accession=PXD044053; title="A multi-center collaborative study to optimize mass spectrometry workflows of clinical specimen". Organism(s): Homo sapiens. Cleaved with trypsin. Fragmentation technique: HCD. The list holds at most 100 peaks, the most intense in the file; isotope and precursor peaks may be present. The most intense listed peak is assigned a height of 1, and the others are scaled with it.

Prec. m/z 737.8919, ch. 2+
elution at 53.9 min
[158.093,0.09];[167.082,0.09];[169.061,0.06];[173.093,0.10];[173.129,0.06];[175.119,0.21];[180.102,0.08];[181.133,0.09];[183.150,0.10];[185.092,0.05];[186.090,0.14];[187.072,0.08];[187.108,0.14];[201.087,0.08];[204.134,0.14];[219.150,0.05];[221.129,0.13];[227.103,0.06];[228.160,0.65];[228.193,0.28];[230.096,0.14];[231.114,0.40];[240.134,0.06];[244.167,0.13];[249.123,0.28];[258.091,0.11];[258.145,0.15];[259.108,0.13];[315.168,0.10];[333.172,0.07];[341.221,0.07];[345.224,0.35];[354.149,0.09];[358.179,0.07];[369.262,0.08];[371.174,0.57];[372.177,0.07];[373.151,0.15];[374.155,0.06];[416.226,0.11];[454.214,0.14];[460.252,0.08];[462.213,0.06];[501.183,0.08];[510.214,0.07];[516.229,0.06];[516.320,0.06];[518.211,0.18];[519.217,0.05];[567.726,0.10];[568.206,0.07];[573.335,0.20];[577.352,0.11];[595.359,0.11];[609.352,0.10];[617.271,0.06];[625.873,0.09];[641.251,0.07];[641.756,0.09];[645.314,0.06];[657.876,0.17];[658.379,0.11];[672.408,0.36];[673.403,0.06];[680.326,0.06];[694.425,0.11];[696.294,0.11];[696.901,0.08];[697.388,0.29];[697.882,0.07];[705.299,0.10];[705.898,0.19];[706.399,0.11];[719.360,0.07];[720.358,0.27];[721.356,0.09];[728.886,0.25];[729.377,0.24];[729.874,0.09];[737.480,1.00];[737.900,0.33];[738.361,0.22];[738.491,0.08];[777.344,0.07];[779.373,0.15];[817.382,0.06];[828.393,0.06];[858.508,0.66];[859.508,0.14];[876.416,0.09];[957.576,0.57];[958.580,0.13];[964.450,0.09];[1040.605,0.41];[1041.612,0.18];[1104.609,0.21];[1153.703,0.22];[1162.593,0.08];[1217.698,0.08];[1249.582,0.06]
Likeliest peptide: C[Carbamidomethyl]PLM[Oxidation]VK[Carboxymethyl]VLDAVR
Match probability: 75%
Lower-ranked matches: anything else, 25%
Assigned peaks: 158.093: y1-NH3; 175.119: y1; 230.096: a2; 258.091: b2; 345.224: y3; 358.179: int. PLM[Oxidation]; 371.174: b3; 372.177: b3 13C; 454.214: b4-CH4SO; 460.252: y4; 518.211: b4; 519.217: b4 13C; 573.335: y5; 577.352: y10-CH4SO 2+; 609.352: y10 2+; 617.271: b5; 625.873: y11-CH4SO 2+; 657.876: y11 2+; 658.379: y11 2+ 13C; 672.408: y6; 705.898: precursor-CH4SO 2+; 706.399: precursor-CH4SO 2+ 13C; 728.886: precursor-H2O 2+; 729.377: precursor-NH3 2+; 729.874: precursor-NH3 2+ 13C; 858.508: y7; 859.508: y7 13C; 957.576: y8; 958.580: y8 13C; 1040.605: y9-CH4SO; 1041.612: y9-CH4SO 13C; 1104.609: y9; 1153.703: y10-CH4SO; 1217.698: y10